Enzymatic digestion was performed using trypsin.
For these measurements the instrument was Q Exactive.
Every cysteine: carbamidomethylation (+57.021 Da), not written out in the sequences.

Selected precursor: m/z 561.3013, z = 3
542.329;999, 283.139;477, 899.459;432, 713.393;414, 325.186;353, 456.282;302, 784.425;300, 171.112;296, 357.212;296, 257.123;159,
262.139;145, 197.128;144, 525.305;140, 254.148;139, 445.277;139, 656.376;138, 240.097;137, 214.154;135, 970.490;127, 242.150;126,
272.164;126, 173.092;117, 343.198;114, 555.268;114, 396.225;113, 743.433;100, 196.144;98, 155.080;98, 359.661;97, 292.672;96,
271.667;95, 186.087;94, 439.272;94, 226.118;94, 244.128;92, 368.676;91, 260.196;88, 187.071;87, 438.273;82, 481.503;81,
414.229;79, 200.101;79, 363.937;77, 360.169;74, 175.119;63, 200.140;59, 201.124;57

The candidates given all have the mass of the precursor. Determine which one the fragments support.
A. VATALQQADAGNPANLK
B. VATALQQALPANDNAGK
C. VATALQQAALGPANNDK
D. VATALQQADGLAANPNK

The peptide is VATALQQADAGNPANLK (A). A count of matched b and y ions gives 13 for A, 6 for B, 7 for C and 7 for D.

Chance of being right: 0.99
Identified fragments: 155.08 is internal-AT-H2O | 171.11 is b2 | 173.09 is internal-AT | 186.09 is internal-AN | 187.07 is internal-AD | 200.10 is internal-QA | 214.15 is internal-LQ-CO | 226.12 is internal-ATA-H2O | 242.15 is internal-LQ | 244.13 is internal-ATA | 254.15 is b3-H2O | 257.12 is internal-QQ | 260.20 is y2 | 271.67 is y5++ | 272.16 is b3 | 283.14 is internal-NPA | 325.19 is b4-H2O | 343.20 is b4 | 357.21 is y3-NH3 | 396.23 is internal-PANL | 438.27 is b5-H2O | 445.28 is y4 | 456.28 is b5 | 525.31 is y5-NH3 | 542.33 is y5 | 656.38 is y6 | 713.39 is y7 | 784.43 is y8 | 899.46 is y9 | 970.49 is y10